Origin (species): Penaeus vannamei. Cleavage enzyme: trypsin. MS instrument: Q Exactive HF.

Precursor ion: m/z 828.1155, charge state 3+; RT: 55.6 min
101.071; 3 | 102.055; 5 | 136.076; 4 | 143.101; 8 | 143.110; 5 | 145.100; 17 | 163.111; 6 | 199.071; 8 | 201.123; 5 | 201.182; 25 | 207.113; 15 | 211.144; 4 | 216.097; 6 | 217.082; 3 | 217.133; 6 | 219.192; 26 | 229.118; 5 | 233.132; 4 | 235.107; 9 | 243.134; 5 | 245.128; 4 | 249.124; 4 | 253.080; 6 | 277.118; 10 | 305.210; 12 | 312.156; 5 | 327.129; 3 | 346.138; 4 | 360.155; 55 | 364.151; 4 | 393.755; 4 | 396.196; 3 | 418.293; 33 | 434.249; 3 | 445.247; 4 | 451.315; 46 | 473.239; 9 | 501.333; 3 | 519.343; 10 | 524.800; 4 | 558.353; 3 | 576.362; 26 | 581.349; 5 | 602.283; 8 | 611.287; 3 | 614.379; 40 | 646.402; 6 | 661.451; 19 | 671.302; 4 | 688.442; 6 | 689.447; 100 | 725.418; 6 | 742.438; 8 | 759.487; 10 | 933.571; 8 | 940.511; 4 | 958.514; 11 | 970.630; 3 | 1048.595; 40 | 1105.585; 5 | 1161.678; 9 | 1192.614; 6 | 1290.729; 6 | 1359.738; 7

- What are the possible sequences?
  [+304.2054]-ITGLPFDLESFESQYK[+304.2054]
Assignment confidence: 99%

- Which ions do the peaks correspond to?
  451.32 (y1), 614.38 (y2), 742.44 (y3), 958.51 (y5), 1105.59 (y6), 1192.61 (y7), 418.29 (b1), 519.34 (b2), 576.36 (b3), 689.45 (b4), 933.57 (b6), 1048.60 (b7), 1161.68 (b8), 1290.73 (b9), 725.42 (y3-NH3), 940.51 (y5-H2O), 501.33 (b2-H2O), 558.35 (b3-H2O), 1359.74 (b10-H2O), 661.45 (a4), 199.07 (internal ES-H2O), 201.12 (internal DL-CO), 207.11 (internal SF-CO), 211.14 (internal LP), 216.10 (internal SQ), 217.08 (internal ES), 217.13 (internal PF-CO), 229.12 (internal DL), 235.11 (internal SF), 243.13 (internal LE), 245.13 (internal PF), 249.12 (internal FE-CO), 277.12 (internal FE), 346.14 (internal ESF-H2O), 360.16 (internal PFD), 364.15 (internal ESF), 473.24 (internal LPFD), 602.28 (internal PFDLE), 101.07 (imm. Q), 102.06 (imm. E), 136.08 (imm. Y), 305.21 (cleaved tag)